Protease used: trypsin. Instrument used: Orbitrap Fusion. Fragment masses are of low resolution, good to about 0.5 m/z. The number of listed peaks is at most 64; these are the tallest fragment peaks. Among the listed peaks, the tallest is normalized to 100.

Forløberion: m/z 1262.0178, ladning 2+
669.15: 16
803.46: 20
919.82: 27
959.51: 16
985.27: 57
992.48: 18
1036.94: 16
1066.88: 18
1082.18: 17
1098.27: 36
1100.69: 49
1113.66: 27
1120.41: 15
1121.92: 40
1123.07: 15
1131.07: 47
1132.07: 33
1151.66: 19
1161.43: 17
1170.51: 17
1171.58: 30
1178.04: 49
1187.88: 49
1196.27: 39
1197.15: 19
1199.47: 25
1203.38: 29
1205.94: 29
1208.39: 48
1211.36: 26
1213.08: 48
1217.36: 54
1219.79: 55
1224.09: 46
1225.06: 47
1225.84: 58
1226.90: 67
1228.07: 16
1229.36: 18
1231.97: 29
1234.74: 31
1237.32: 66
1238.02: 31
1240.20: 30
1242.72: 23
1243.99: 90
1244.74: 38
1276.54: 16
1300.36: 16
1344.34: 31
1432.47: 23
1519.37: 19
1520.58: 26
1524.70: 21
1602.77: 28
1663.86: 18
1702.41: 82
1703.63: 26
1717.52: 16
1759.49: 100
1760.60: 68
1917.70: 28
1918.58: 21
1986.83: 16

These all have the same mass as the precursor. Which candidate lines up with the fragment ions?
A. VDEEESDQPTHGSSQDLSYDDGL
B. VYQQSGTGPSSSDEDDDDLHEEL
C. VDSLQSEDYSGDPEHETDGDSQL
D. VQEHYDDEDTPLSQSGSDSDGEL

Option B. Matched b and y ions per candidate: 3 for A, 13 for B, 2 for C and 3 for D.

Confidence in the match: 99%
Fragment annotation: 985.27 y8, 1229.36 y10, 1344.34 y11, 803.46 y14 2+, 1702.41 y15, 1759.49 y16, 1917.70 y18, 959.51 y18 2+, 1066.88 y20 2+, 1131.07 y21 2+, 1211.36 y10-H2O, 1203.38 y22-H2O 2+, 1161.43 b12-H2O, 1760.60 y16 13C, 1918.58 y18 13C